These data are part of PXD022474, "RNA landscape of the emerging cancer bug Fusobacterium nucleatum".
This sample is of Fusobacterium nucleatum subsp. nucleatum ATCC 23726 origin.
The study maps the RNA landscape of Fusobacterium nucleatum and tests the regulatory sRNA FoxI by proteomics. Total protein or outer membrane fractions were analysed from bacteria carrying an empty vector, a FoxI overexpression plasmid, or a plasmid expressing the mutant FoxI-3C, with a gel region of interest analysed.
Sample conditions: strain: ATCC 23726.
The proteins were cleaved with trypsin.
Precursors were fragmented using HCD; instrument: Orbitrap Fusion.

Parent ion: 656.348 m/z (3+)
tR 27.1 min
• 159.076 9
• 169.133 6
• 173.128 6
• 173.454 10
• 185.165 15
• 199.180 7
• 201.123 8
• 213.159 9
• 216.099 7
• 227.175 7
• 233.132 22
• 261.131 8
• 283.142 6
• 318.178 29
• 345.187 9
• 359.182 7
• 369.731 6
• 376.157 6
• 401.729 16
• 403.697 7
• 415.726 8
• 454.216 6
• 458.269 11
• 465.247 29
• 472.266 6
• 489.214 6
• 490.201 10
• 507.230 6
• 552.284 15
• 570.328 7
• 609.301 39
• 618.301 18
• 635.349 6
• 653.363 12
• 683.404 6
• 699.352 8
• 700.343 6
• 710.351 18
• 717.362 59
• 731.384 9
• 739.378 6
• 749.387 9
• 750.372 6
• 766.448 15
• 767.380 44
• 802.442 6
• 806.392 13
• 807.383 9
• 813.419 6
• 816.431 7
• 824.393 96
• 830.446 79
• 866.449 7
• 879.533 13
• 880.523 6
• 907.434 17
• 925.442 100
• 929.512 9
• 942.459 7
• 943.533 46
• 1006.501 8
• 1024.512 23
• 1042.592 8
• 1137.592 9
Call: M[+15.9949]LDNKVILVTGGTGSFGNK [0.99]
Modified residues: oxidation on M1; Intensity explained: 83%; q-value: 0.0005; Protein match: UDP-N-acetylglucosamine 4,6-dehydratase (pseB, D5RFG3); Position in protein: 1-19; Protein's organism: Fusobacterium nucleatum; Precursor neutral mass: 1966.022 Da
Matched peaks: 159.076 int(TG), 173.128 int(VT-CO), 185.165 int(VI-CO), 199.180 int(IL-CO), 201.123 int(VT), 213.159 int(VI), 216.099 int(TGG), 227.175 int(IL), 233.132 a2, 261.131 b2, 318.178 y3, 359.182 b6(2+), 376.157 b3, 403.697 y9-H2O(2+), 415.726 b7(2+), 454.216 y10-H2O(2+), 465.247 y4, 472.266 b8(2+), 490.201 b4, 552.284 y5, 609.301 y6, 618.301 b5, 653.363 b6-CH4SO, 699.352 b6-H2O, 700.343 b6-NH3, 710.351 y7, 717.362 b6, 766.448 b7-CH4SO, 767.380 y8, 806.392 y9-H2O, 813.419 b7-NH3, 816.431 b16-H2O(2+), 824.393 y9, 830.446 b7, 879.533 b8-CH4SO, 907.434 y10-H2O, 925.442 y10, 943.533 b8, 1006.501 y11-H2O, 1024.512 y11, 1042.592 b9, 1137.592 y12